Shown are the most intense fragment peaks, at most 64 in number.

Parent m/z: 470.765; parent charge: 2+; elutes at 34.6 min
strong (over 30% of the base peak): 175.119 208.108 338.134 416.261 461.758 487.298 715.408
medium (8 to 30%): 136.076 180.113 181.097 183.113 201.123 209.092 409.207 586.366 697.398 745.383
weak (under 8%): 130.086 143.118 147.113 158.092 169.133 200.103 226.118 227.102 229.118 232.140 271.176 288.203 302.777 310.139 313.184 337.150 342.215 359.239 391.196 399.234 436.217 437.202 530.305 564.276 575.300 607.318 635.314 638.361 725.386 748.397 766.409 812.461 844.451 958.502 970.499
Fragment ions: y1 +R = 175.119 | y2 +L = 288.203 | y3 +A = 359.239 | y4 +G = 416.261 | y5 +A = 487.298 | y6 +V = 586.366 | y7 +E = 715.408 | y8 +P = 812.461 | b2 +QP = 226.118 | b8 = 766.409 | y1-17 = 158.092 | y2-17 = 271.176 | y3-17 = 342.215 | y4-17 = 399.234 | y7-18 = 697.398 | b2-18 = 208.108 | b2-17 = 209.092 | b3-18 = 337.150 | b3-17 = 338.134 | b4-18 = 436.217 | b4-17 = 437.202 | b6-18 = 564.276 | b7-18 = 635.314 | b8-18 = 748.397 | p-18^2 = 461.758 | int AGA = 200.103 | int EV-28 = 201.123 | int PE = 227.102 | int EV = 229.118 | int AGAL = 313.184
Plausible peptides:
  QPEVAGALR: 0.99
Modifications: none
Share of listed intensity explained: 79%
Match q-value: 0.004

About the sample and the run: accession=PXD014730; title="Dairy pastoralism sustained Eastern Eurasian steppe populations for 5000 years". Experimental condition: organism: Homo sapiens (ancient); material: dental calculus; extract: demineralized, SP3 protein extraction. The peptides come from proteins digested with trypsin. Acquisition instrument: Q Exactive.